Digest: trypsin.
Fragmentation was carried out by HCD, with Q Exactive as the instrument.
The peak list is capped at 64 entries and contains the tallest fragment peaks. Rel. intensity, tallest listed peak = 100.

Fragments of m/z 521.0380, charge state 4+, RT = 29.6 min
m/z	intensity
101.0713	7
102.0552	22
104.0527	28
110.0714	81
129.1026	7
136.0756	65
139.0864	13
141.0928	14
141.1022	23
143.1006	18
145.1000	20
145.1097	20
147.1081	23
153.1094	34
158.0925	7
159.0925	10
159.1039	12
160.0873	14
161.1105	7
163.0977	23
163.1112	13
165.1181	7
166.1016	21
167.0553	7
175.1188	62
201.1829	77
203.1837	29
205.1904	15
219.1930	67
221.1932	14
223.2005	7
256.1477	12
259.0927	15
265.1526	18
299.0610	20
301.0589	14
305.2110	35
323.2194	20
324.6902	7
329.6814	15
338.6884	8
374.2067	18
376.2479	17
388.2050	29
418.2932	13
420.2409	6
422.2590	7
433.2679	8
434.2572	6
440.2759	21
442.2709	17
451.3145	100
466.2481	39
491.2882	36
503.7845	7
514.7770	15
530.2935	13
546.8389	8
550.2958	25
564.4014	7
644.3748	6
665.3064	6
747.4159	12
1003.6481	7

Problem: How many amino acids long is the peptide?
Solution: Its length is 14 residues.

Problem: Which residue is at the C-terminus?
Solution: That is lysine (K).

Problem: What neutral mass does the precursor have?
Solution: By the relation M = (m/z − 1.00728) × 4, M is 2080.123 Da.

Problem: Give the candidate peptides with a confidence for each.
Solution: {"[+304.2054]-HSVM[+15.9949]VGPALESMAK[+304.2054]": "99%"}

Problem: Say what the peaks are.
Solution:
* 451.31 = y1
* 442.27 = b1
* 265.15 = b2++
* 388.21 = b4++
* 466.25 = b6++
* 514.78 = b7++
* 550.30 = b8++
* 256.15 = b2-H2O++
* 102.06 = immonium E
* 104.05 = immonium M
* 110.07 = immonium H
* 305.21 = cleaved tag

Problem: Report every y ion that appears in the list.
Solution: y1.

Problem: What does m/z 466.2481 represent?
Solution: The peak at m/z 466.2481 is the ion b6++, which here means the first 6 residues (HSVMVG), charge 2+.

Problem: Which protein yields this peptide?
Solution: Caffeoyl-CoA O-methyltransferase (PCOR1329_LOCUS10927, A0ABN9QDI3, Prorocentrum cordatum), residues 224 to 237; the same sequence is also encoded elsewhere (other genes: 1).

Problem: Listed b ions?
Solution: b1, b2, b4, b6, b7 and b8.